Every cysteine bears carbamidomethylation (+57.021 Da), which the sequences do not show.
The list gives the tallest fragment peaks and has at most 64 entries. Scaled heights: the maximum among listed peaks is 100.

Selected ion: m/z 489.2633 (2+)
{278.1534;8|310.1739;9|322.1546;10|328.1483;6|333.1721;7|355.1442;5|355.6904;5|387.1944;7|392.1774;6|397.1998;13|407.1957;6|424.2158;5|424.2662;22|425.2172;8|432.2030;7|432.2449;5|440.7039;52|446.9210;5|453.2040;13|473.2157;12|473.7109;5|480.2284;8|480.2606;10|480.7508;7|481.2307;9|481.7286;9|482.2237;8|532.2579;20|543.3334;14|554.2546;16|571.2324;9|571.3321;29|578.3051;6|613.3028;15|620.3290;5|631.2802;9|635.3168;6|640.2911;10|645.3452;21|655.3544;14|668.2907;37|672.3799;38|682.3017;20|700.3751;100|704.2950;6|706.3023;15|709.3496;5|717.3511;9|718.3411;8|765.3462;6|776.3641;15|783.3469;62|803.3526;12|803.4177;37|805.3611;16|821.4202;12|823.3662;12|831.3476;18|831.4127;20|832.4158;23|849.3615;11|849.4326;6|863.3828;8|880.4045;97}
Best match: RPGIFEMK (prob. 99%)
Mods: none
Chemical formula: C44H72N12O11S
Calculated mass: 976.5164 Da
Cleavages seen: 5 of 7
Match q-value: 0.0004
What each peak is: 700.3751 b_6; 672.3799 a_6; 803.4177 y_7-H2O; 571.3321 b_5; 424.2662 b_4; 831.4127 b_7; 554.2546 y_4; 821.4202 y_7; 480.2606 prec-H2O++; 278.1534 y_2; 480.7508 prec-NH3++; 407.1957 y_3

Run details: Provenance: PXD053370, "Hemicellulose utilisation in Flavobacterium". Sample organism: Flavobacterium sp. F52. Recorded for this sample: strain: DSM2064 (UW101); material: whole cells; medium: minimal A medium with glucose. Cleaved with trypsin. Acquisition was done on Orbitrap Fusion.